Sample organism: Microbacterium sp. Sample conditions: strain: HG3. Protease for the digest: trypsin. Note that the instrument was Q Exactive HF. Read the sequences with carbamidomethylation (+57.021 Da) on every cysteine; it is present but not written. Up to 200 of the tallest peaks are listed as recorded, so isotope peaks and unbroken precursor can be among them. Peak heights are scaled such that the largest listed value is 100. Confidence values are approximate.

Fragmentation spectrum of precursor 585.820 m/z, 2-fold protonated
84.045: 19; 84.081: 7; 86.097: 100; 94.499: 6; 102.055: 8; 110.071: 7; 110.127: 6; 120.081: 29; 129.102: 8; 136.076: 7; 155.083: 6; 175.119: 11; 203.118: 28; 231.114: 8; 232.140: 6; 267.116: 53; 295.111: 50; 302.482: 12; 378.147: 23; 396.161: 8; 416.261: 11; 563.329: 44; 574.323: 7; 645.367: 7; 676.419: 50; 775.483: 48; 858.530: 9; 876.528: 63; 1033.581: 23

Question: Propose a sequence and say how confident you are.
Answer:
  M[Oxidation]FTVLFAIGR: high, 99%

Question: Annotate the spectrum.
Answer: 175.119 [y1]; 232.140 [y2]; 416.261 [y4]; 563.329 [y5]; 676.419 [y6]; 775.483 [y7]; 876.528 [y8]; 295.111 [b2]; 396.161 [b3]; 231.114 [b2-CH4SO]; 378.147 [b3-H2O]; 267.116 [a2]; 86.097 [imm. L/I]; 120.081 [imm. F]

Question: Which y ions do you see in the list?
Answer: y1, y2, y4, y5, y6, y7 and y8.

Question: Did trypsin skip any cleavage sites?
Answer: No missed cleavages.